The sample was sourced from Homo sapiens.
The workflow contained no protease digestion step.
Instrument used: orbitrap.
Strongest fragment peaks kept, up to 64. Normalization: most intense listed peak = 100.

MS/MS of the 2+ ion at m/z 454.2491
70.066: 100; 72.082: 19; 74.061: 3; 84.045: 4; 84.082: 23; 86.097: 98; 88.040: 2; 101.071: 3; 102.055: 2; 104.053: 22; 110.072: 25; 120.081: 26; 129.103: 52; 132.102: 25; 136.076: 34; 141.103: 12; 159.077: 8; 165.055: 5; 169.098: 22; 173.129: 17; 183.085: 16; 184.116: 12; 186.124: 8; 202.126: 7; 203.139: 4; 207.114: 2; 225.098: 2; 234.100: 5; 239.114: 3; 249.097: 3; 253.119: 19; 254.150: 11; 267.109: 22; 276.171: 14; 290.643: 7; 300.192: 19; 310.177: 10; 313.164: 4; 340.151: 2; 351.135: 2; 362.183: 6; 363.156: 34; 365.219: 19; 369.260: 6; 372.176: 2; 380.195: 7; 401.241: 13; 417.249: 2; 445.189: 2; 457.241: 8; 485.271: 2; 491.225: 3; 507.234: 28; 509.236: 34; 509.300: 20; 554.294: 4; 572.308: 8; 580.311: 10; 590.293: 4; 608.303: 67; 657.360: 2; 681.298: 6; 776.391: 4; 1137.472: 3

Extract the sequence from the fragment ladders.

For the precursor at m/z 454.2491 in charge state 2+, the neutral mass is 906.484 Da.

Here is the y series, read from the C-terminus and starting from water plus a proton (19.018):
y1 132.102: +113.084 = L/I
y2 203.139: +71.037 = A
y3 300.192: +97.053 = P
MH+ - last y ion: 607.30 = an unresolved gap

Beginning at a proton (1.007), read the b ions from the N-terminus:
b2 267.109: +266.102 = a gap, perhaps E + H
b3 380.195: +113.086 = L/I
b4 509.236: +129.041 = E
b5 608.303: +99.067 = V
b7 776.391: +168.088 = a gap, perhaps A + P
The gap from the last b ion to the whole peptide (MH+, less water) is 113.09, which corresponds to L/I

These steps get as far as [266.102]LEVPAL, leaving the gaps open. I and L are not distinguished.

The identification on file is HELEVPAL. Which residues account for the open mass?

Gap 266.102 -> HE (266.102)
Peptide mass: 906.481 Da (calculated).

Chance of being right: 99%
Explained peaks:
- y1, 132.102
- y2, 203.139
- y3, 300.192
- b2, 267.109
- b3, 380.195
- b4, 509.236
- b5, 608.303
- b7, 776.391
- b2-H2O, 249.097
- b3-H2O, 362.183
- b4-H2O, 491.225
- b5-H2O, 590.293
- a2, 239.114
- a5, 580.311
- internal PA-CO, 141.103
- internal PA, 169.098
- internal ELE, 372.176
- immonium P, 70.066
- immonium V, 72.082
- immonium E-H2O, 84.045
- immonium L/I, 86.097
- immonium E, 102.055
- immonium H, 110.072